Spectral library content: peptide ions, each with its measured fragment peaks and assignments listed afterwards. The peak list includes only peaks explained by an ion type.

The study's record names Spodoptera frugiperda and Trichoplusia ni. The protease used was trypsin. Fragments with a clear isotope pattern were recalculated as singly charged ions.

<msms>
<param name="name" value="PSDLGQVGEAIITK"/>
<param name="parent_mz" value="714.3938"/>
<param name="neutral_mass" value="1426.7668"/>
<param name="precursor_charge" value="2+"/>
<mz>129.103 130.087 147.113 157.098 185.092 215.139 228.134 230.150 248.161 258.109 282.109 286.141 299.172 300.119 361.245 371.193 385.209 413.202 470.228 474.329 545.367 580.271 581.260 598.284 669.355 674.412 697.353 731.431 830.499 883.422 936.447 937.446 941.536 954.454 958.560 998.558 1015.579 1049.525 1067.536 1128.663 1243.692 1312.708 1330.724 1427.779</mz>
<intensity>0.10 0.06 0.14 0.17 0.16 0.04 0.04 0.07 0.40 0.12 0.24 0.04 0.07 1.00 0.28 0.13 0.29 0.26 0.05 0.12 0.15 0.04 0.04 0.27 0.08 0.06 0.20 0.60 0.43 0.17 0.05 0.06 0.07 0.31 0.13 0.07 0.77 0.05 0.16 0.20 0.23 0.04 0.34 0.36</intensity>
<annotation>"y1-18" "y1-17" "y1" "a2" "b2" "int(IT)" "int(QV)" "y2-18" "y2" "int(GEA)" "b3-18" "int(DLG)" "int(LGQ)" "b3" "y3" "int(GEAI)" "a4" "b4" "b5" "y4" "y5" "b6-18" "b6-17" "b6" "a7" "y6" "b7" "y7" "y8" "b9" "b10-18" "b10-18+i" "y9-17" "b10" "y9" "y10-17" "y10" "b11-18" "b11" "y11" "y12" "y13-18" "y13" "parent"</annotation>
</msms>
Confidence: 99%

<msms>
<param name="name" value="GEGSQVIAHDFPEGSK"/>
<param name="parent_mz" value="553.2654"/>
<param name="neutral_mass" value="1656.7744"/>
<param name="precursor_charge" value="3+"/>
<mz>120.081 147.113 159.077 187.071 458.713 517.259 600.302 664.335 779.352 987.450 1100.532 1471.720</mz>
<intensity>0.06 0.12 0.67 0.41 0.15 0.12 0.18 0.35 0.13 0.34 0.14 1.00</intensity>
<annotation>"Imm-F" "y1" "a2" "b2" "y8(2+)" "y5" "y11(2+)" "y6" "y7" "y9" "y10" "y14"</annotation>
</msms>
Confidence: 99%

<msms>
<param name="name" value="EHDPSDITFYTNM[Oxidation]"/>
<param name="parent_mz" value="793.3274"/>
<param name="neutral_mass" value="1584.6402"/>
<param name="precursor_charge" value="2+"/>
<mz>120.081 166.054 267.110 280.097 364.123 381.144 382.138 663.245 673.266 1042.444 1205.513</mz>
<intensity>0.17 0.86 0.38 0.51 1.00 0.40 0.44 0.37 0.25 0.40 0.31</intensity>
<annotation>"Imm-F" "y1" "b2" "y2" "b3-18" "y3" "b3" "b6-18" "y5-18" "b9" "b10"</annotation>
</msms>
Confidence: 99%

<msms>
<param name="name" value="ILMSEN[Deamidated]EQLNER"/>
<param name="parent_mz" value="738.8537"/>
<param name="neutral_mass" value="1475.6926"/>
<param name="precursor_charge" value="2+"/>
<mz>175.119 199.181 217.082 227.176 304.161 659.342 788.390 903.418 1032.450 1119.494 1250.528</mz>
<intensity>0.12 0.50 0.03 0.44 0.34 0.18 0.27 0.54 0.27 1.00 0.92</intensity>
<annotation>"y1" "a2" "int(SE)" "b2" "y2" "y5" "y6" "y7" "y8" "y9" "y10"</annotation>
</msms>
Confidence: 99%